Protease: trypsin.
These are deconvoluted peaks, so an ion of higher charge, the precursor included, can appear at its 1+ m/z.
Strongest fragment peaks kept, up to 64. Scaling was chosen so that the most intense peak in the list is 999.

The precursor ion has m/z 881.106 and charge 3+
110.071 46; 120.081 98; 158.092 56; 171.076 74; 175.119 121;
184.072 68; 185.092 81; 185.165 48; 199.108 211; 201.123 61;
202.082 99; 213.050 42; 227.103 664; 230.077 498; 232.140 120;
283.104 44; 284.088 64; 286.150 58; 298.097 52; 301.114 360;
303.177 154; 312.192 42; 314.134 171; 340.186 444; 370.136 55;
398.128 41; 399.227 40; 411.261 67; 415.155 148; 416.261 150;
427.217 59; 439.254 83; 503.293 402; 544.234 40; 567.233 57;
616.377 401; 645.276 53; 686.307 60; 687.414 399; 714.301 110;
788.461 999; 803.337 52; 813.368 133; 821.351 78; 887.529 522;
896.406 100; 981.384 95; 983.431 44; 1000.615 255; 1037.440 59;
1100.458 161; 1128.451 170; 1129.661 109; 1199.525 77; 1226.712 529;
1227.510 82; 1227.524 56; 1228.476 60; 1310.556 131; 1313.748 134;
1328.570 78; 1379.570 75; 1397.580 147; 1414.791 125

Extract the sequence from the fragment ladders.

The precursor m/z of 881.106 at charge 3+ translates to a neutral mass of 2640.296 Da.

Here is the y series, read from the C-terminus and starting from water plus a proton (19.018):
y1 175.119: +156.101 = R
y2 232.140: +57.021 = G
y3 303.177: +71.037 = A
y4 416.261: +113.084 = L/I
y5 503.293: +87.032 = S
y6 616.377: +113.084 = L/I
y7 687.414: +71.037 = A
y8 788.461: +101.047 = T
y9 887.529: +99.068 = V
y10 1000.615: +113.086 = L/I
y11 1129.661: +129.046 = E
y12 1226.712: +97.051 = P
y13 1313.748: +87.036 = S
y14 1414.791: +101.043 = T
Final y -> MH+: 1226.51 = a gap, not read here

The b ladder begins at 1.007 (a proton) and is read from the N-terminus:
b2 230.077: +229.070 = perhaps D + N (order unknown)
b3 301.114: +71.037 = A
b4 415.155: +114.041 = N
b ion 821.351: +406.196 = a gap, not read here
b ion 981.384: +160.033 = C(+57.02)
b ion 1128.451: +147.067 = F
b ion 1227.524: +99.073 = V
b ion 1328.570: +101.046 = T

Result: {229.070}AN{406.196}C[Carbamidomethyl]FVTSPELVTALSLAGR, incomplete where a mass is shown. Mass does not tell L from I, so L stands for either.

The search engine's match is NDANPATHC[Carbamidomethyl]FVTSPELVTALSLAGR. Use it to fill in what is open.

ND weighs 229.070, for the gap of 229.070.
PATH weighs 406.196, for the gap of 406.196.
Total: 2640.297 Da calculated, 2640.296 Da from the precursor.

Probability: 99%
Explained peaks: y8 (788.46), internal PE (227.10), y12 (1226.71), y9 (887.53), b2 (230.08), internal PEL (340.19), y5 (503.29), y6 (616.38), y7 (687.41), b3 (301.11), y10 (1000.62), internal PE-CO (199.11), internal SPE (314.13), b10 (1128.45), a10 (1100.46), y3 (303.18), y4 (416.26), b4 (415.16), b13-H2O (1397.58), y13 (1313.75), b12-H2O (1310.56), y14 (1414.79), y1 (175.12), y2 (232.14), internal PATHC[Carbamidomethyl]F (714.30), y11 (1129.66), a2 (202.08), immonium F (120.08), b9 (981.38), internal PELV (439.25), internal SP (185.09), b8 (821.35), b12 (1328.57), a11 (1199.53), b3-NH3 (284.09), internal VT (201.12), internal SPEL (427.22), y3-NH3 (286.15), internal PATHC[Carbamidomethyl] (567.23), b11 (1227.52), y1-NH3 (158.09), b8-H2O (803.34), internal HC[Carbamidomethyl] (298.10), immonium H (110.07), b3-H2O (283.10), b2-NH3 (213.05), b4-NH3 (398.13), internal HC[Carbamidomethyl]FV (544.23)